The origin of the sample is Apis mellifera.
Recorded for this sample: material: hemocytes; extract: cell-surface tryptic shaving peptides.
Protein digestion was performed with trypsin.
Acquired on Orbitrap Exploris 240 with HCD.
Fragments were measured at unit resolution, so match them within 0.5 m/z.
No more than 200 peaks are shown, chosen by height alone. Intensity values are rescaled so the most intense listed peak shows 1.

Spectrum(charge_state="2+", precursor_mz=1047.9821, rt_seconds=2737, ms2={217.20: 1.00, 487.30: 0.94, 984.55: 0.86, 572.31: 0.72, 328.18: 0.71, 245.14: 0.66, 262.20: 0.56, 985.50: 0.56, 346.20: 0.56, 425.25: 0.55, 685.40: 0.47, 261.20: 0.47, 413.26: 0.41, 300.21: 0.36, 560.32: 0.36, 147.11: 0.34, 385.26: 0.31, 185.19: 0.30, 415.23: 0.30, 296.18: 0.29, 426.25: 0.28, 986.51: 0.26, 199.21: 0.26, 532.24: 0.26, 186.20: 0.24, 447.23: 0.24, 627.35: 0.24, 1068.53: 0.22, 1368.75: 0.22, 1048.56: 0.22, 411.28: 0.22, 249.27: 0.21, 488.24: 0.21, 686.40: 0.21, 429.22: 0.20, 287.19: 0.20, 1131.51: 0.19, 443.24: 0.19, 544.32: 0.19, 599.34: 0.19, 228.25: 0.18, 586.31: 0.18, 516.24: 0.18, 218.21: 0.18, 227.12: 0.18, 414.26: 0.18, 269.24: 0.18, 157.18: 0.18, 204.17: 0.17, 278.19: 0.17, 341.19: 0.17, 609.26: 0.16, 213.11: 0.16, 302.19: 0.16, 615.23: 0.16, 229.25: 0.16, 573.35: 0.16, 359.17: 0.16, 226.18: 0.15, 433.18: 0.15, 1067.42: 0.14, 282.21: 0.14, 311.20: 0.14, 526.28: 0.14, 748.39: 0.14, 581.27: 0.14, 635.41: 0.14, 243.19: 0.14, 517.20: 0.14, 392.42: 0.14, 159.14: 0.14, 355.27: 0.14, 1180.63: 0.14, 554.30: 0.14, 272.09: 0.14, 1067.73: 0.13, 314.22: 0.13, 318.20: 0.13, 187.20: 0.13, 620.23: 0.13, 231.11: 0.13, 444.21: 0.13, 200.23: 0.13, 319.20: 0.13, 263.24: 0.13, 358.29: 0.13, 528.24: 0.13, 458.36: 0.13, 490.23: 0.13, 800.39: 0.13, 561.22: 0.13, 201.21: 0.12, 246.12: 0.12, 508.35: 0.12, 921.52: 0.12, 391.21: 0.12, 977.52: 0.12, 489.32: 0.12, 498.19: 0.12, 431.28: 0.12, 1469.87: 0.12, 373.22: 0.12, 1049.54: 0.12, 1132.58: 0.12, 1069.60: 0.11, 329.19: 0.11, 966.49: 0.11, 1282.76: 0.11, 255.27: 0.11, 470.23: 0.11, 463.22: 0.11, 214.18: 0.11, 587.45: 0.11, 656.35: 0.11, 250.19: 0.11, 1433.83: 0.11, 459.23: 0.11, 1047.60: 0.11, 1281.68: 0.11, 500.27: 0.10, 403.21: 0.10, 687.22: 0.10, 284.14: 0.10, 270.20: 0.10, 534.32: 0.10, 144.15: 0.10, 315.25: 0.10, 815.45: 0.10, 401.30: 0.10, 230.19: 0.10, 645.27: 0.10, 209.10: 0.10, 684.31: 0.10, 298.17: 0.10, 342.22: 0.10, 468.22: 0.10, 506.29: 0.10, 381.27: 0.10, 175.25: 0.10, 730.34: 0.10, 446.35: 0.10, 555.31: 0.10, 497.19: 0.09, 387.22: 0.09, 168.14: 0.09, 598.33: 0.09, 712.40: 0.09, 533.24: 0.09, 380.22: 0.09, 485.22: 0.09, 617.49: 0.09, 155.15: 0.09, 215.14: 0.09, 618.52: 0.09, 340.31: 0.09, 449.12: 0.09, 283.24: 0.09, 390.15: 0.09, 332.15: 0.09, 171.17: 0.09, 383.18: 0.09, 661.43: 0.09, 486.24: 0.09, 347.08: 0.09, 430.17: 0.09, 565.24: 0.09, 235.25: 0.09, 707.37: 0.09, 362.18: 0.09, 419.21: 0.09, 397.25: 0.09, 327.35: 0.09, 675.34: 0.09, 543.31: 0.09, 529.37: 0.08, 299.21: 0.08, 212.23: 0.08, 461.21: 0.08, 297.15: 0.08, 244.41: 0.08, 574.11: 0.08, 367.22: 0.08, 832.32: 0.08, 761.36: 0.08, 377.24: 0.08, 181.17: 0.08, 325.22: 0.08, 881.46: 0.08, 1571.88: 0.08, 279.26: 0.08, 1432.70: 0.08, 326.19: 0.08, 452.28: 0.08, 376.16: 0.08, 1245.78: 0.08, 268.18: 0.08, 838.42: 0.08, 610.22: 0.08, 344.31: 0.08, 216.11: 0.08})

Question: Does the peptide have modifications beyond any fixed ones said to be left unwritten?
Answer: Yes, it is modified: oxidation on M10.

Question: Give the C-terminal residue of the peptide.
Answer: K (lysine).

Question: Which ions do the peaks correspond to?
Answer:
- y1, 147.11
- b2-H2O, 199.21
- b2, 217.20
- y2-NH3, 245.14
- y2, 262.20
- b3-H2O, 296.18
- b3, 314.22
- y3, 425.25
- b4-H2O, 443.24
- b4, 461.21
- a5, 534.32
- b5-H2O, 544.32
- y4-H2O, 554.30
- y4, 572.31
- y4 M+1, 573.35
- b6-H2O, 645.27
- y5, 685.40
- y5 M+1, 686.40
- y6, 800.39
- y8-H2O, 966.49
- y8, 984.55
- y8 M+1, 985.50
- y9, 1131.51
- y9 M+1, 1132.58
- y12, 1432.70

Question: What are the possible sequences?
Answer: {"ESPFTTSTIM(ox)PSDIFYDK": "confident"}